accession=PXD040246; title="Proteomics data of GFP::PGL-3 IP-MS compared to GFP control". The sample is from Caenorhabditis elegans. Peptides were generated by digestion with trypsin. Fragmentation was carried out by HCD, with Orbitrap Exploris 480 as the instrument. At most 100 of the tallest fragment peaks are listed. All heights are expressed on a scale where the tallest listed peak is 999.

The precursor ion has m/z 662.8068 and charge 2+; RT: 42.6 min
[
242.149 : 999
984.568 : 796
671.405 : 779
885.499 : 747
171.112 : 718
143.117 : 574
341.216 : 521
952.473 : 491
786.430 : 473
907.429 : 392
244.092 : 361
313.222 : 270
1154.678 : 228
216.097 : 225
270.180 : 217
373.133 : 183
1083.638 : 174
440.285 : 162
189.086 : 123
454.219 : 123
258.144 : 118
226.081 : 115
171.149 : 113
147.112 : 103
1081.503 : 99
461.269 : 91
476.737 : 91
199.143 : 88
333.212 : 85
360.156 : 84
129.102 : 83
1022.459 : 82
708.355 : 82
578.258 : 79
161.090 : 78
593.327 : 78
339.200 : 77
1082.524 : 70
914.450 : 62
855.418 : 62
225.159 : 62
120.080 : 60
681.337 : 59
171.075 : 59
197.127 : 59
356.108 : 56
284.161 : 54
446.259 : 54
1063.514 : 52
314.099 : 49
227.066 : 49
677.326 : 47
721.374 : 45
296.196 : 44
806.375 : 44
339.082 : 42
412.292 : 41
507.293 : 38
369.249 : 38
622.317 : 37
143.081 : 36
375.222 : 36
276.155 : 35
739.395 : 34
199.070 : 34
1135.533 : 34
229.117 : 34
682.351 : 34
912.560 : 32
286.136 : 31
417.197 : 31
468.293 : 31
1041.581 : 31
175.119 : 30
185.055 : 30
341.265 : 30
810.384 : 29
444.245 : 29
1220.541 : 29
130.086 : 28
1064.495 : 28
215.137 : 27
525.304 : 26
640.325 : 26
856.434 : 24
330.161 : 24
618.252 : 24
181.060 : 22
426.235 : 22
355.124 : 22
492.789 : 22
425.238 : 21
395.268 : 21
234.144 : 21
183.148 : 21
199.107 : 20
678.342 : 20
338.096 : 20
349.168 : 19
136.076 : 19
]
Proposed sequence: NEEPFDFAVEK [99%]
Precursor mass error: +0.6 ppm
Matched intensity: 20%
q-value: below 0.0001
Source protein: RNA-directed RNA polymerase (rrf-1, G5ECM1)
Position in protein: 966-976
Protein's organism: Caenorhabditis elegans
Order taken from the database: N1-E2
Assigned peaks:
- imm(F), 120.080
- y1-H2O, 129.102
- y1-NH3, 130.086
- y1, 147.112
- a2, 216.097
- b2-H2O, 226.081
- b2-NH3, 227.066
- b2, 244.092
- y2-H2O, 258.144
- y2, 276.155
- b3-H2O, 355.124
- b3-NH3, 356.108
- b3, 373.133
- y3, 375.222
- y4, 446.259
- y8²⁺, 476.737
- y5, 593.327
- y6, 708.355
- y7, 855.418
- y8, 952.473
- y9-H2O, 1063.514
- y9-NH3, 1064.495
- y9, 1081.503